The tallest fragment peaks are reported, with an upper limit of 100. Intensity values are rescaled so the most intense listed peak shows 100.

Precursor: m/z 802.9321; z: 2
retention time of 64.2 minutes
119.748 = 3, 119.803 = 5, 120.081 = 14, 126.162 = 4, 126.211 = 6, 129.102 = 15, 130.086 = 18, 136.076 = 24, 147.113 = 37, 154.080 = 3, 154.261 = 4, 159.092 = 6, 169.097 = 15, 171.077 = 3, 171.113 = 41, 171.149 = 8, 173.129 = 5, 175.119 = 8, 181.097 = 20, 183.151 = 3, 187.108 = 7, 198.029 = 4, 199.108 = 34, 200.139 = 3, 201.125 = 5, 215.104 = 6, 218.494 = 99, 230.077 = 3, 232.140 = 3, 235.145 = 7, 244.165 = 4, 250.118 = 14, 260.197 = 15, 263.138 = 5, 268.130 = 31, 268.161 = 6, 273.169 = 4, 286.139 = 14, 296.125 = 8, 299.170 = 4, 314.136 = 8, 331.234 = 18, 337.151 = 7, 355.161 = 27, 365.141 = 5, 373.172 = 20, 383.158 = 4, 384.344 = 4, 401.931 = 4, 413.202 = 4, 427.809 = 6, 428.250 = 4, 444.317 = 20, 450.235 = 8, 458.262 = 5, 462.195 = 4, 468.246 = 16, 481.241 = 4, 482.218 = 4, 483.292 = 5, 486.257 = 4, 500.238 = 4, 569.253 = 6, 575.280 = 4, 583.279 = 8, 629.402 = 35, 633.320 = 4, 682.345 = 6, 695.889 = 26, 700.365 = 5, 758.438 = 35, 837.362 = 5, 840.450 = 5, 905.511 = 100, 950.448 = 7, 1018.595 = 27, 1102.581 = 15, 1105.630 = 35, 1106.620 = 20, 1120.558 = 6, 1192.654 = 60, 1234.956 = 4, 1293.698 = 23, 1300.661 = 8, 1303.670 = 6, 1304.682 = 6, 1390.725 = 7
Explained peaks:
- immonium F, 120.081
- y1-H2O, 129.102
- y1-NH3, 130.086
- y1, 147.113
- PT-CO internal, 171.113
- SI-CO internal, 173.129
- PT-H2O internal, 181.097
- a2, 187.108
- PT internal, 199.108
- SI internal, 201.125
- b2, 215.104
- y2, 260.197
- PTS-H2O internal, 268.130
- PTS internal, 286.139
- DPT-H2O internal, 296.125
- GQL internal, 299.170
- DPT internal, 314.136
- y3, 331.234
- PTSS internal, 373.172
- b4, 413.202
- y4, 444.317
- b5-H2O, 482.218
- PTSSI internal, 486.257
- b5, 500.238
- b6-H2O, 569.253
- y6, 629.402
- b7-H2O, 682.345
- y13++, 695.889
- y7, 758.438
- y8, 905.511
- y9, 1018.595
- y10, 1105.630
- y11, 1192.654
- y12, 1293.698
Assignment: VDPTSSIFEGQLAIK 99%
Error: +2.4 ppm
Explained intensity: 61%
Cleavages seen: 12 of 14
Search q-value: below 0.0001
Order not shown by the fragments: V1-D2, G10-Q11

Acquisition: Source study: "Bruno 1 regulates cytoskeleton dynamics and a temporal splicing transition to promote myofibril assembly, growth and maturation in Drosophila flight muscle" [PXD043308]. The sample comes from Drosophila melanogaster. Protein digestion was performed with trypsin. Run on Q Exactive HF, fragmented with HCD.